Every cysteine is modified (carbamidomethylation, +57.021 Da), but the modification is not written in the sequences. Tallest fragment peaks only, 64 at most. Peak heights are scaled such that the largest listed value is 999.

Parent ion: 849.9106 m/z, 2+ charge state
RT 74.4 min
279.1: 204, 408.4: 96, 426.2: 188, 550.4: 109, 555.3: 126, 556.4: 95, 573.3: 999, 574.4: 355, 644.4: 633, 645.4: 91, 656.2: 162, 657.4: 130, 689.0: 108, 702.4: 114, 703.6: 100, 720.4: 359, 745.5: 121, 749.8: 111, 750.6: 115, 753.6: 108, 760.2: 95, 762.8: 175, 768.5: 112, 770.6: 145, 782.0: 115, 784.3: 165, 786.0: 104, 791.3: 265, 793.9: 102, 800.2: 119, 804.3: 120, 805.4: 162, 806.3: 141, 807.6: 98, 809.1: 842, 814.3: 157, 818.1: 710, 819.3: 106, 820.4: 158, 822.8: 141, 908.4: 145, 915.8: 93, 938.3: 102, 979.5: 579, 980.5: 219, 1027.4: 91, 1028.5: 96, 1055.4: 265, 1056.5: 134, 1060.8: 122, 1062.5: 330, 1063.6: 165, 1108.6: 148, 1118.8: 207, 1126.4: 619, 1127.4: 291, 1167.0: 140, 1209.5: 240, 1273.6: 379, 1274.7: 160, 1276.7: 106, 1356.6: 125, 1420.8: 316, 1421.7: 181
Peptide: [Formyl]-LHFFM[Oxidation]MGFAPLTSR
Probability correct: 0.85
Runners-up: -
Backbone bonds with an ion: 5 of 13
Observed mass: 1697.807 Da
Fragment matches: y_5 or b_4 at 573.3, y_6 at 644.4, y_10 or b_9 at 1126.4, y_9 at 979.5, y_11 at 1273.6, b_5 at 720.4, y_12 at 1420.8, b_8 at 1055.4, y_7 at 791.3, y_9 iso1 at 980.5, b_2 at 279.1, b_3 at 426.2, y_12 iso1 at 1421.7, y_11 iso1 at 1274.7, b_7 at 908.4, b_8 iso1 at 1056.5, y_5-H2O or b_4-H2O at 555.3, y_6 iso1 at 645.4

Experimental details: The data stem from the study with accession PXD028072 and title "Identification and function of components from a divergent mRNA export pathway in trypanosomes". Species sampled: Trypanosoma cruzi Dm28c. Recorded for this sample: strain: Dm28c; genotype: wild type. The peptides result from digestion with trypsin. Measurements were performed with LTQ Orbitrap XL ETD as the instrument. MS2 resolution: low (0.5 m/z tolerance).